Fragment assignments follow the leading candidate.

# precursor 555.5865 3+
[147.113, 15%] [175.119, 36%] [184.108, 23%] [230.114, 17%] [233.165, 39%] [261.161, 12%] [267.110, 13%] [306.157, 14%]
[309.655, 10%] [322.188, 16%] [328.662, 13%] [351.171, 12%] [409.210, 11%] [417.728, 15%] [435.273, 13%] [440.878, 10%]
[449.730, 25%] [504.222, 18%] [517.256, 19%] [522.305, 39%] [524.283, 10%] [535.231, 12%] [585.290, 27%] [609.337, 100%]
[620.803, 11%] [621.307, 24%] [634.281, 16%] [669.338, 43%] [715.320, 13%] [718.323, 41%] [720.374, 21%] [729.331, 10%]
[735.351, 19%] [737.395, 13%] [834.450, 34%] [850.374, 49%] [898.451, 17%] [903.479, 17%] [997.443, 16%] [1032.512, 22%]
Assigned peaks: {"175.119": "y1", "322.188": "y2", "435.273": "y3", "522.305": "y4", "609.337": "y5", "737.395": "y6", "834.450": "y7", "417.728": "y7++", "634.281": "y10++", "718.323": "y12++", "230.114": "b3", "720.374": "y6-NH3", "409.210": "y7-NH3++", "903.479": "y8-H3PO4", "1032.512": "y9-H3PO4", "585.290": "y10-H3PO4++", "620.803": "y11-H3PO4++", "669.338": "y12-H3PO4++", "517.256": "b6-H2O", "267.110": "int(HE)", "306.157": "int(PAH)"}
Best match: AGTPAHES(ph)PQSSIFR [secure]
Mods: phosphorylation on S8 | Chemical formula: C68H106N21O26P | Monoisotopic mass: 1663.7355 Da | Matched intensity: 61% | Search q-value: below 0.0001 | Neutral mass: 1663.738 Da | Order not fixed by the main ion series: A1-T3, P4-A5, H6-S8
Another precursor seems to contribute: LFDSIC(cam)NNK, 2+, precursor 555.77. Ions: y1 147.113, b2 261.161, y4 535.231, y6 735.351, b7 850.374, y8 997.443

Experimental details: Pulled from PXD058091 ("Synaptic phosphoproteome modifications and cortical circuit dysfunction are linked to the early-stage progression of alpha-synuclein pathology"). Sample species: Mus musculus. Sample conditions: strain: C57; material: sensorimotor cortex homogenate; treatment: monomeric alpha-synuclein (control); time: 3 months post-injection; extract: phosphopeptide enrichment (PolyMAC). The digest was prepared with trypsin. MS/MS on Orbitrap Fusion Lumos, fragmentation by HCD.